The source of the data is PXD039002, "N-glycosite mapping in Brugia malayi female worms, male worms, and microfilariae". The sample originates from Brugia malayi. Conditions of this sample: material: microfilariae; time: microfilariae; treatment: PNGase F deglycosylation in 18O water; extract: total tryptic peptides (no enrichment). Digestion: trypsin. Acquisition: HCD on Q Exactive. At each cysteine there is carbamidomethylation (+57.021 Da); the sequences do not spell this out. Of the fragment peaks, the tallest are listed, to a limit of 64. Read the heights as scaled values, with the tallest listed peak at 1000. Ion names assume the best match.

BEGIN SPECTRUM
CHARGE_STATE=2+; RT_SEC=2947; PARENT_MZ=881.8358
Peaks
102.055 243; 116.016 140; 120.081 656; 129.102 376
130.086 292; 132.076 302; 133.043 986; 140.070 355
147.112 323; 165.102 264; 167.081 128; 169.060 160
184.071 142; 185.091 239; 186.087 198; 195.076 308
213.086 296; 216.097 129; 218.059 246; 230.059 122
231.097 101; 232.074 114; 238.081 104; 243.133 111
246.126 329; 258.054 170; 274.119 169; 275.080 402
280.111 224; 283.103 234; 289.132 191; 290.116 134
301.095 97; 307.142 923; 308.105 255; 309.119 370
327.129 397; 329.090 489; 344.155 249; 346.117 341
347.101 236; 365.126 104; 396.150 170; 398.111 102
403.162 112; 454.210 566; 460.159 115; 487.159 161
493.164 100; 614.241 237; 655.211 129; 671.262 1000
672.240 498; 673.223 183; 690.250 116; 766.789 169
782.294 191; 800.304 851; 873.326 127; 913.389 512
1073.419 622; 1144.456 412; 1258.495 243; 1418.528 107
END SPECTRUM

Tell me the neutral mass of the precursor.
Evaluating 2 × (m/z − 1.00728) gives 1761.657 Da.

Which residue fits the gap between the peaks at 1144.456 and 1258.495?
Peak-to-peak difference 114.039; matches asparagine (N), residue mass 114.043.

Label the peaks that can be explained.
y1 +K 147.112
y2 +C 307.142
y3 +F 454.210
y4 +C 614.241
y5 +G 671.262
y6 +E 800.304
y7 +I 913.389
y8 +C 1073.419
y9 +A 1144.456
y10 +N 1258.495
y11 +C 1418.528
y12²⁺ +N 766.789
b2 +ET 231.097
b6 690.250
y1-H2O 129.102
y1-NH3 130.086
y2-H2O 289.132
y2-NH3 290.116
y6-H2O 782.294
b2-H2O 213.086
b3-H2O 327.129
b4-H2O 487.159
b6-H2O 672.240
b6-NH3 673.223
a1 102.055
precursor-NH3²⁺ 873.326
NA internal 186.087
TN internal 216.097
GC internal 218.059
AC internal 232.074
IE internal 243.133
CI-CO internal 246.126
CI internal 274.119
NC internal 275.080
CF-CO internal 280.111
CF internal 308.105
EGC-H2O internal 329.090
CNA internal 346.117
EGC internal 347.101
GCF internal 365.126
CIE internal 403.162
NCNA internal 460.159
immonium F 120.081
immonium C(cam) 133.043

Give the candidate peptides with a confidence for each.
ETNCNACIEGCFCK, 99%